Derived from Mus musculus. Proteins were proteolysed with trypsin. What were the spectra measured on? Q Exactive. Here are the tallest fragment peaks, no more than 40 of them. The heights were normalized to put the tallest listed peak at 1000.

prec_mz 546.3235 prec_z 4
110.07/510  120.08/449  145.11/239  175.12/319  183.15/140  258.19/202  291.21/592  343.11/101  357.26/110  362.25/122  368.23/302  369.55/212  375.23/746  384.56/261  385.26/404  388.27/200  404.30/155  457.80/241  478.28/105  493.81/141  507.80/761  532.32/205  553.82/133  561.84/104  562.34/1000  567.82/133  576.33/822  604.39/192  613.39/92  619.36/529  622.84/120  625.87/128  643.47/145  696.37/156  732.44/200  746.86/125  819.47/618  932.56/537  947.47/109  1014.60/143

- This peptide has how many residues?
  Residues: 16.

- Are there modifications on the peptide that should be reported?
  Yes; an iTRAQ 4-plex tag on the N-terminus, an iTRAQ 4-plex tag on K3 and carbamidomethylation on C5.

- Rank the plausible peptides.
  [+144.1021]-IIK[+144.1021]PC[+57.0215]NHVLSLSFPIR
Confidence: near certain, 99%

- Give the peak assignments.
  y1 175.12 | y3 385.26 | y4 532.32 | y5 619.36 | y6 732.44 | y7 819.47 | y8 932.56 | b1 258.19 | b3 643.47 | b6 1014.60 | b6 2+ 507.80 | b7 2+ 576.33 | b7 3+ 384.56 | b8 2+ 625.87 | y3-NH3 368.23 | b4-NH3 2+ 362.25 | b7-NH3 2+ 567.82 | imm. H 110.07 | imm. F 120.08 | whole tag 145.11

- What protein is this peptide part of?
  Glutamate dehydrogenase 1, mitochondrial (Glud1, P26443), residues 108 to 123.

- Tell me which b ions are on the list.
  b1, b3, b6, b7 and b8.

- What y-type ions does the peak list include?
  y1, y3, y4, y5, y6, y7 and y8.